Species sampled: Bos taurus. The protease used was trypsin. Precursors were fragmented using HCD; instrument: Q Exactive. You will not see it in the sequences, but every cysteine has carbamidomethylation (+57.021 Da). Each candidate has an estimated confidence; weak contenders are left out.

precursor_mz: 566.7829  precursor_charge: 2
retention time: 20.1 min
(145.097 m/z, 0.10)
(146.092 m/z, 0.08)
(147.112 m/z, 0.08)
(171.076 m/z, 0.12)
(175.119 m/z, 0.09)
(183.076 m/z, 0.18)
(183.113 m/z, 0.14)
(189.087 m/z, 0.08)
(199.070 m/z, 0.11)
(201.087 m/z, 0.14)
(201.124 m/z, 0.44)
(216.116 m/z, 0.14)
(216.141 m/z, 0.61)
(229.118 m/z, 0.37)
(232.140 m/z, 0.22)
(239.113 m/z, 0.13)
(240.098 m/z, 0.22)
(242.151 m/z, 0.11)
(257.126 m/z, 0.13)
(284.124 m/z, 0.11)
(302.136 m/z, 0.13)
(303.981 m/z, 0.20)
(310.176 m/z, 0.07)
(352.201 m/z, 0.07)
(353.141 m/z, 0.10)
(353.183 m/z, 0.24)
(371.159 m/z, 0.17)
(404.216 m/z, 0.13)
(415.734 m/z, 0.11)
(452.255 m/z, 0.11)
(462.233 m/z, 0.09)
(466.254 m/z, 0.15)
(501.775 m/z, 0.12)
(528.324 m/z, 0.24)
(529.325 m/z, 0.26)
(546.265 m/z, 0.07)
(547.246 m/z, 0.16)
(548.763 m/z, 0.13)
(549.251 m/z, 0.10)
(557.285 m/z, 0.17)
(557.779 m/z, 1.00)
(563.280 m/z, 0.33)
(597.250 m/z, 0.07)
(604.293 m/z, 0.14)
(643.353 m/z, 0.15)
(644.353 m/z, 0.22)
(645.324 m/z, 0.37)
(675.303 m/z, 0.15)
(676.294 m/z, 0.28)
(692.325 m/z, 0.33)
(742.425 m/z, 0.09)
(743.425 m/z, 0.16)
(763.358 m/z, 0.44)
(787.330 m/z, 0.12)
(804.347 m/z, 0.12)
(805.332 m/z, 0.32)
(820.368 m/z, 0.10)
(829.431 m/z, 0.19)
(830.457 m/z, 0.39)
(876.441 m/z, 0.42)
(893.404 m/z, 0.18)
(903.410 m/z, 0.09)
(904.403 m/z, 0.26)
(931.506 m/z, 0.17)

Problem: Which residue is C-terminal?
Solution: Arginine, written R.

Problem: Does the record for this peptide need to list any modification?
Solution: No, nothing to report.

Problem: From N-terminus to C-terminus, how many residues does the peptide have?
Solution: The peptide is 10 residues long.

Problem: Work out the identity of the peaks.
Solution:
  175.119 y_1 +R
  462.233 y_4 +EAS
  563.280 y_5 +T
  692.325 y_6 +E
  763.358 y_7 +A
  876.441 y_8 +L
  257.126 b_2 +QQ
  675.303 y_6-17
  239.113 b_2-18
  240.098 b_2-17
  352.201 b_3-18
  353.183 b_3-17
  557.779 prec-18^2
  284.124 internal-AET-18
  302.136 internal-AET

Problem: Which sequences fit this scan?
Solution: QQLAETEASR
Assignment confidence: secure, 99%

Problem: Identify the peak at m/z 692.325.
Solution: m/z 692.325 is assigned as y_6, that is, the last 6 residues (ETEASR), charge 1+.

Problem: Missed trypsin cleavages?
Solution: None were missed.

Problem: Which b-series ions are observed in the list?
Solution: b2.

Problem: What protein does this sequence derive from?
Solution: Ciliary rootlet coiled-coil, rootletin (CROCC, E1BBS9), residues 1506 to 1515.